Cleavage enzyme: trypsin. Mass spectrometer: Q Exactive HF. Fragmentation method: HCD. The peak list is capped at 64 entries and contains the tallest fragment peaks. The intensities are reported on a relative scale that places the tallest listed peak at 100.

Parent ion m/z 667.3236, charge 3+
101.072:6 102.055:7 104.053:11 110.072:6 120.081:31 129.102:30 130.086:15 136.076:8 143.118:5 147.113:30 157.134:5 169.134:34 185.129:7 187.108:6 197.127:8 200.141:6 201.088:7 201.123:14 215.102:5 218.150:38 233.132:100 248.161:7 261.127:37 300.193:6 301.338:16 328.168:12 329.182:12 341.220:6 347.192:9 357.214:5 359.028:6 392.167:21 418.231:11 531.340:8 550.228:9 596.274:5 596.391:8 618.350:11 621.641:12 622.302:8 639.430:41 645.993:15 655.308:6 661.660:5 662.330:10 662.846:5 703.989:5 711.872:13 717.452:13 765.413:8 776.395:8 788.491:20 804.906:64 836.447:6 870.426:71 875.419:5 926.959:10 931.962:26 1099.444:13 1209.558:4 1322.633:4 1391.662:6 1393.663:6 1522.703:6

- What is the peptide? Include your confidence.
  M(ox)LMGEVMREAAFSLAEAK
Conf.: 99%

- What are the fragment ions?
  102.055 immonium E
104.053 immonium M
120.081 immonium F
129.102 y1-H2O
130.086 y1-NH3
147.113 y1
157.134 internal-LA-CO
185.129 internal-LA
197.127 b2-CH4SO
200.141 y2-H2O
201.088 internal-EA
201.123 y2-NH3
218.150 y2
233.132 a2
261.127 b2
328.168 b3-CH4SO
329.182 y3-H2O
347.192 y3
392.167 b3
418.231 y4
618.350 y6
645.993 p-CH4SO^3+
711.872 y13^2+
765.413 y7
776.395 y14^2+
804.906 y15^2+
836.447 y8
870.426 y16^2+
926.959 y17^2+